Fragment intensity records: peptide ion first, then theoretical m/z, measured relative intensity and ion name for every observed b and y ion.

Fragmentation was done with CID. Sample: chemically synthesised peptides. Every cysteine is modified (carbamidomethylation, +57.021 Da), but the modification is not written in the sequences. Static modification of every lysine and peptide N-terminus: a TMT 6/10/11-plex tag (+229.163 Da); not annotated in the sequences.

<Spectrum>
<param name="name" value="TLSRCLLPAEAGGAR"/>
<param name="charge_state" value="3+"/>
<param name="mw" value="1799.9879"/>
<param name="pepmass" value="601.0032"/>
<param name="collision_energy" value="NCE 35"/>
<mz>175.119 246.156 303.178 331.218 344.221 360.199 364.688 421.230 424.237 431.236 444.302 480.779 531.334 537.321 557.787 560.279 585.847 621.366 631.316 635.838 679.354 685.887 687.435 721.405 728.369 735.896 749.916 778.427 813.945 841.453 954.537 960.550 1073.634 1114.567</mz>
<rel>0.02 0.01 0.02 0.04 0.17 0.05 0.10 0.02 0.13 0.42 0.06 0.23 0.05 0.35 0.01 0.16 0.21 0.17 0.13 0.02 0.04 0.77 0.12 0.16 1.00 0.11 0.20 0.45 0.30 0.12 0.07 0.04 0.11 0.06</rel>
<assignment>"y1+" "y2+" "y3+" "b1+" "b4++" "y4+" "y8++" "y9++" "b5++" "y5+" "b2+" "b6++" "b3+" "b7++" "y11++" "y6+" "b8++" "b9++" "y7+" "y12++" "y13++" "b10++" "b4+" "b11++" "y8+" "y14++" "b12++" "b13++" "b14++" "y9+" "y10+" "b6+" "b7+" "y11+"</assignment>
</Spectrum>

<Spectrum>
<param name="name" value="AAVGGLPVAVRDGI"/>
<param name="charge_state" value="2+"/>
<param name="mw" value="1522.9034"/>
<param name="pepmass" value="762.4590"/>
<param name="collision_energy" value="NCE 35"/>
<mz>301.207 372.244 460.251 470.285 471.313 528.334 559.320 585.356 610.887 612.359 630.357 668.401 696.912 698.440 729.425 795.493 826.478 894.561 939.562 965.598 996.584 1053.605 1064.667 1152.674 1223.711</mz>
<rel>0.29 0.49 0.08 0.03 0.40 0.13 0.05 0.41 0.36 0.02 0.11 0.88 0.15 0.93 0.03 0.03 0.75 0.22 0.10 0.19 0.22 1.00 0.12 0.39 0.36</rel>
<assignment>"b1+" "b2+" "y4+" "y9++" "b3+" "b4+" "y5+" "b5+" "b11++" "y13++" "y6+" "b12++" "b13++" "b6+" "y7+" "b7+" "y8+" "b8+" "y9+" "b9+" "y10+" "y11+" "b10+" "y12+" "y13+"</assignment>
</Spectrum>

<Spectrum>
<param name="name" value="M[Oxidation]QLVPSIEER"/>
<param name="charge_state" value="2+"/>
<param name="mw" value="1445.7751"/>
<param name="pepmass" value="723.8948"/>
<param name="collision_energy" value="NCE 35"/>
<mz>304.162 365.690 377.206 415.224 433.204 505.264 535.796 546.288 618.348 633.320 717.417 730.373 829.441 901.501 942.525 1014.586 1070.584 1143.628 1272.671</mz>
<rel>0.80 0.02 0.20 0.02 0.06 0.20 0.02 0.09 0.58 0.06 0.30 1.00 0.45 0.05 0.32 0.12 0.41 0.53 0.21</rel>
<assignment>"y2+" "y6++" "b1+" "y7++" "y3+" "b2+" "y9++" "y4+" "b3+" "y5+" "b4+" "y6+" "y7+" "b6+" "y8+" "b7+" "y9+" "b8+" "b9+"</assignment>
</Spectrum>